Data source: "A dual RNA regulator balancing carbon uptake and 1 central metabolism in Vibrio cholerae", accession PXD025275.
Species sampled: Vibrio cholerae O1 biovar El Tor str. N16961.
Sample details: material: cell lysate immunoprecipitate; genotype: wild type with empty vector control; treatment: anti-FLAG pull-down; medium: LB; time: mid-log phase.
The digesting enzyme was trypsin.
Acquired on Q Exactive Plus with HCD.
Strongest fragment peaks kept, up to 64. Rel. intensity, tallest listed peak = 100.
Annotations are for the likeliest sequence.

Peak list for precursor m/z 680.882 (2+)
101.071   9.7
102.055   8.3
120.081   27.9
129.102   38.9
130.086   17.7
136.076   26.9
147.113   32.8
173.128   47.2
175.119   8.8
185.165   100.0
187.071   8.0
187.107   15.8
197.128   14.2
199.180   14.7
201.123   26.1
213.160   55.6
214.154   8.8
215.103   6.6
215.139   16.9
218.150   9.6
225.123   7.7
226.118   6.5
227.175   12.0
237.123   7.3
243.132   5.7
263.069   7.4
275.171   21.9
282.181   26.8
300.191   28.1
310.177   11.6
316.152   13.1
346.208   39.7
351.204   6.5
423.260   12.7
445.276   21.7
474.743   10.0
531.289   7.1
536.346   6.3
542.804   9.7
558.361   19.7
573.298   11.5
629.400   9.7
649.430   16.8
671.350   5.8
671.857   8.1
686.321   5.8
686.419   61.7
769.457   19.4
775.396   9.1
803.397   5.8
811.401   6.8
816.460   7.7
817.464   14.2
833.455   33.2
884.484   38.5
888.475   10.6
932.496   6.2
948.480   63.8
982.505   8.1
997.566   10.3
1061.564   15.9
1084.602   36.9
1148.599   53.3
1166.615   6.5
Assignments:
- 147.11: y1
- 218.15: y2
- 275.17: y3
- 346.21: y4
- 445.28: y5
- 558.36: y6
- 629.40: y7
- 686.42: y8
- 833.46: y9
- 948.48: y10
- 474.74: y10^2+
- 1061.56: y11
- 531.29: y11^2+
- 1148.60: y12
- 213.16: b2
- 300.19: b3
- 803.40: b8
- 129.10: y1-H2O
- 130.09: y1-NH3
- 201.12: y2-NH3
- 769.46: y9-CH4SO
- 884.48: y10-CH4SO
- 997.57: y11-CH4SO
- 1084.60: y12-CH4SO
- 282.18: b3-H2O
- 185.17: a2
- 263.07: int. DM[Oxidation]
- 316.15: int. SLD
Peptide call: VLSLDM[Oxidation]GALVAGAK (very strong)
Mods: oxidation on M6 | Cleavages seen: 12 of 13 | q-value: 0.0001 | Source protein: Chaperone protein ClpB (clpB, Q9KU18) | Position in protein: 237-250 | Protein's organism: Vibrio cholerae | Residues the ladder does not order: V1-L2